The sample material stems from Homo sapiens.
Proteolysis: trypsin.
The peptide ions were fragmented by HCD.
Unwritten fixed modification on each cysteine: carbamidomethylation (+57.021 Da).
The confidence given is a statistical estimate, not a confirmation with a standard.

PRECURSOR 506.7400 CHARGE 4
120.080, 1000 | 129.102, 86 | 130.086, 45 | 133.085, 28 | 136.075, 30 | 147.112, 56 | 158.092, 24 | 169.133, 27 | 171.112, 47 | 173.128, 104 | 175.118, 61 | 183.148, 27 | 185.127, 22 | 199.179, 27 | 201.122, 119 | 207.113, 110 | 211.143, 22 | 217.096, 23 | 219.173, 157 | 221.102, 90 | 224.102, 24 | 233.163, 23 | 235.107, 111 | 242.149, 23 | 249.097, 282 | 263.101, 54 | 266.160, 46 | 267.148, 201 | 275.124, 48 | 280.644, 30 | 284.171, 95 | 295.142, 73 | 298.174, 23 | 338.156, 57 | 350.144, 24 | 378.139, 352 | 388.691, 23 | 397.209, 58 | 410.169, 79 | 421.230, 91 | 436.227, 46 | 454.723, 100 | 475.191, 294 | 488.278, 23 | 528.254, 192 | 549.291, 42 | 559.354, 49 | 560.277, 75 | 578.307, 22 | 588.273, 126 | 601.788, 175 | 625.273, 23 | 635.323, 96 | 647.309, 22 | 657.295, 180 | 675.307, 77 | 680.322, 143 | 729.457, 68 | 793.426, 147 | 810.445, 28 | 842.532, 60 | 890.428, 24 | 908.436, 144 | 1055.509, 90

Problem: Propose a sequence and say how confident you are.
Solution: [-17.0265]-QHEPLSFFFDIMQHHK
How sure: 99%
Could also be: none close

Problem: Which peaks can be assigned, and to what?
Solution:
y1	147.11
y2	284.17
y3	421.23
y4	549.29
y5	680.32
y6^2	397.21
y7	908.44
y7^2	454.72
y8	1055.51
y8^2	528.25
y9^2	601.79
b2	249.10
b3	378.14
b4	475.19
b5	588.27
b6	675.31
b6^2	338.16
y1-18	129.10
y1-17	130.09
y2-18	266.16
y2-17	267.15
y6-17^2	388.69
y7-18	890.43
b6-18	657.30
a2	221.10
a3	350.14
a5	560.28
a6	647.31
int LS-28	173.13
int PL-28	183.15
int LS	201.12
int SF-28	207.11
int PL	211.14
int SF-18	217.10
int SF	235.11
int FD	263.10
int HH	275.12
int FF	295.14
int PLS	298.17
int FFD	410.17
imm(F)	120.08

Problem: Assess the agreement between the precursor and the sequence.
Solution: With a calculated m/z of 506.7425, the error comes to -5.0 ppm.